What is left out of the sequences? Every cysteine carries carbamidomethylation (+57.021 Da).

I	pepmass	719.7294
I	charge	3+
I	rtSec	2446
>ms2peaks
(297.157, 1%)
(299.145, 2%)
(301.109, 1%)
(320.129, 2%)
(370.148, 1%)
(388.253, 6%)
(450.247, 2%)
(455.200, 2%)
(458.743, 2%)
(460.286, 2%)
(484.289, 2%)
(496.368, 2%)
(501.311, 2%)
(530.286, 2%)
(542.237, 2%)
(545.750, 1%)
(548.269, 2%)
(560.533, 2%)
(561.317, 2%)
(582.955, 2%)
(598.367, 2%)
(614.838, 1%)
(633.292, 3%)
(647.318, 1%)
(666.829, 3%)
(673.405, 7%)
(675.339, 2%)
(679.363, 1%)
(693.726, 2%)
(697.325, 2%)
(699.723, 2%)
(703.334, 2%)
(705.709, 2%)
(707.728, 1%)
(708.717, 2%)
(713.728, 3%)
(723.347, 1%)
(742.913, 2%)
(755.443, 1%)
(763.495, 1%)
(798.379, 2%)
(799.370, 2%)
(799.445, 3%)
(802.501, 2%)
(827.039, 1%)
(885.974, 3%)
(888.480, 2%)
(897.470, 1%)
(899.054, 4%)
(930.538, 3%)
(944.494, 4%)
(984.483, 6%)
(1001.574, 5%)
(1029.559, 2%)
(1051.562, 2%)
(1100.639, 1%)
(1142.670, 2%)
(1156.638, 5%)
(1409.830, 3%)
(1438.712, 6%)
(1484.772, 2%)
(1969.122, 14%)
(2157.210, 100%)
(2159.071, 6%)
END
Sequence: STGDGSKPTILVAEKLGDAGIK
Estimated probability: 90%
Competing matches: n/a
Calculated mass: 2156.1689 Da; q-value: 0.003; Neutral mass: 2156.166 Da; Termini: one end was not made by the enzyme; Order not fixed by the main ion series: S1-T2, G3-D4, G5-K7, P8-I10, E14-K15, G17-D18, A19-K22
Assigned peaks: prec 2157.210, y20 1969.122, y7 673.405, y4 388.253, b12 1156.638, y10 1001.574, y18²⁺ 899.054, b10 944.494, prec-H2O³⁺ 713.728, y14-H2O 1409.830, y9 930.538, b7 633.292, b16²⁺ 799.445, b15²⁺ 742.913, y12-H2O²⁺ 598.367, y11 1100.639

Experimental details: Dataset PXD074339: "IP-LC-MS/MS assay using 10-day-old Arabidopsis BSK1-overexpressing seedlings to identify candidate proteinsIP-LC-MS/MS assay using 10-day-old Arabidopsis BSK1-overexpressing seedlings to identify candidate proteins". The biological material was derived from Arabidopsis thaliana. Protease for the digest: trypsin. How were the spectra acquired? On timsTOF Pro, using CID.